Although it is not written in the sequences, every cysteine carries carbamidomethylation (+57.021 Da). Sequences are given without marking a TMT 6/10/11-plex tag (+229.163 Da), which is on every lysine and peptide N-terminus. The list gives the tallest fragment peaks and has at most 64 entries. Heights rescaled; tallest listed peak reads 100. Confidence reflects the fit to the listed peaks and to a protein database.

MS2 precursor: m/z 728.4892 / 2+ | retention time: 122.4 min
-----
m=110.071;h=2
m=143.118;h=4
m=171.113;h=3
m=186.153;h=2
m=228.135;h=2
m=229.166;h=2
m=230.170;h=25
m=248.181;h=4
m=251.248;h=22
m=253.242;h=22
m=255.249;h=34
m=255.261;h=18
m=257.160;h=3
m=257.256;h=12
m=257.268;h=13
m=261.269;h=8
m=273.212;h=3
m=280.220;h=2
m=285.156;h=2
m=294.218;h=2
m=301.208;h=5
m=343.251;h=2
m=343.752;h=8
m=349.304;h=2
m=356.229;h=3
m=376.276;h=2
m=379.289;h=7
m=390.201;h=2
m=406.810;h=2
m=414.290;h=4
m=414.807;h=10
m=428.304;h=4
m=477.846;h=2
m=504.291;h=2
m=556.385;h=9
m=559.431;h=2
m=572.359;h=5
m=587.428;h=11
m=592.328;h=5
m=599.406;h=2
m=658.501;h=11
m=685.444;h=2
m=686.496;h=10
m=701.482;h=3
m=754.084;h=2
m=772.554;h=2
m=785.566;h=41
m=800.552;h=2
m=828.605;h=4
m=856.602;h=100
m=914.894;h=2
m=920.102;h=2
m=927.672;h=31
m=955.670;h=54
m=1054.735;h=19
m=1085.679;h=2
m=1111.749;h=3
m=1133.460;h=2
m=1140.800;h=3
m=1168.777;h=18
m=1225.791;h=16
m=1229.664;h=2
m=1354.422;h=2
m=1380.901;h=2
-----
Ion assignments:
b1 +K: 587.428
b2 +V: 686.496
b3 +V: 785.566
b4 +A: 856.602
b5 +V: 955.670
b6 +V: 1054.735
b7 +G: 1111.749
b7²⁺: 556.385
b8 +G: 1168.777
b9 +G: 1225.791
a1: 559.431
a2: 658.501
a4: 828.605
a5: 927.672
VA-CO internal: 143.118
VA internal: 171.113
GGL internal: 228.135
GGGL internal: 285.156
whole tag: 230.170
Potential peptides: {"KVVAVVGGGLV": "99%"}
Modifications: only the fixed ones
Calculated mass: 1454.9590 Da
Matched intensity: 60%
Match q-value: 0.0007
From protein: Kynurenine 3-monooxygenase (KMO, A0A3Q2CHD3)
Position in protein: 12-22
Protein's organism: Cyprinodon variegatus
Precursor neutral mass: 1454.964 Da
Termini: one end was not made by the enzyme
Residues whose order the peaks leave open: L10-V11

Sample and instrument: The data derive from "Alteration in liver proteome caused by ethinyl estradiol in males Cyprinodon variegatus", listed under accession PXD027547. This one is from Cyprinodon variegatus. Recorded for this sample: run type: fraction series; material: liver; sex: male; TMT mix: 5 ethinyl estradiol 100 ng/L pools and 5 solvent control (DMSO) pools; time: 7 days exposure. Peptides were produced with trypsin as the protease. The instrument in this experiment was LTQ Orbitrap Elite.